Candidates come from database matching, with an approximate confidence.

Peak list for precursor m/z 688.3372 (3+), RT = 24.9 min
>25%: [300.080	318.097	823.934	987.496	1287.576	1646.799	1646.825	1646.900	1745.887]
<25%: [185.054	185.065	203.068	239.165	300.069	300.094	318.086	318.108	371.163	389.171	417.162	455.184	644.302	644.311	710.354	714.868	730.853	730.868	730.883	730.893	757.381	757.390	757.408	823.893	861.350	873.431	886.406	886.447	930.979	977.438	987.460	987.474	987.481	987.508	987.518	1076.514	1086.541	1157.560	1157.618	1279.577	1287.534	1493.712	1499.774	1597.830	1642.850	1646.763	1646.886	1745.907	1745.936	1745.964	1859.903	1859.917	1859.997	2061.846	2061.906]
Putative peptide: DSDVGEFRAVTELGRPDAE
Confidence: fairly confident
Formula: C86H135N25O34
Theoretical neutral mass: 2061.9603 Da
Share of listed intensity explained: 34%
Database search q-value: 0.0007
Measured neutral mass: 2061.990 Da
Interpreted peaks:
b2-18 185.054
b2 203.068
b3-18 300.080
b3 318.097
a4 389.171
b4 417.162
y6 644.302
b13^2 710.354
y13^2 730.883
y7 757.381
y15^2 823.893
y16^2 873.431
y8 886.406
y17^2 930.979
b9 977.438
y9 987.474
b10 1076.514
y10 1086.541
y11 1157.560
y15 1646.825
y16 1745.887

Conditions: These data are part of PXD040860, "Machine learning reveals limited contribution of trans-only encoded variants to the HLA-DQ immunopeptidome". The origin of the sample is Homo sapiens. Sample conditions: run type: fraction series; strain: IHW09063; material: HLA-homozygous B lymphoblastoid cells; medium: RPMI with 15% fetal bovine serum and sodium pyruvate; extract: HLA-DQ-bound peptides (SPVL3 antibody affinity eluate); fraction: RP-HPLC fraction 21. Was there a digestion step? No, the peptides were measured without protease treatment. Analysis was carried out on TripleTOF 5600.